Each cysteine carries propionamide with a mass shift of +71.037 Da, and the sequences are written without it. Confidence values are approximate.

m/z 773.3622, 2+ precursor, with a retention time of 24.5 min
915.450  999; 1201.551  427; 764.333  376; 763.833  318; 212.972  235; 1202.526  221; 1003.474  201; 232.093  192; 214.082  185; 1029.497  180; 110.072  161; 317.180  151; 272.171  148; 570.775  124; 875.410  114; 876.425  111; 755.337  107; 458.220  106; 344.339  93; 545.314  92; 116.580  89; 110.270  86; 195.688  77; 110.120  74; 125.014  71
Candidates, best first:
1. SSGIGDNPGSETATPR | fairly confident, 90%
Modifications: none; Error: +2.0 ppm; Matched intensity: 45%; Precursor neutral mass: 1544.710 Da; Stretches of unproven order: S1-G3, G5-D6, P8-E11, T12-T14, P15-R16
Assignments:
ion	m/z
y9	915.450
y12	1201.551
b3	232.093
b3-H2O	214.082
y10	1029.497
y2	272.171
y5	545.314

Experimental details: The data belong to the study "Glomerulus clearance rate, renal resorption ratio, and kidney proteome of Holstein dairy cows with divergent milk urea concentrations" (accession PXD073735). Organism of origin: Bos taurus. Sample conditions: strain: German Holstein; material: kidney cortex and medulla; medium: total mixed ration, 15% crude protein. The protease used was trypsin. The measurements were made on Q Exactive HF.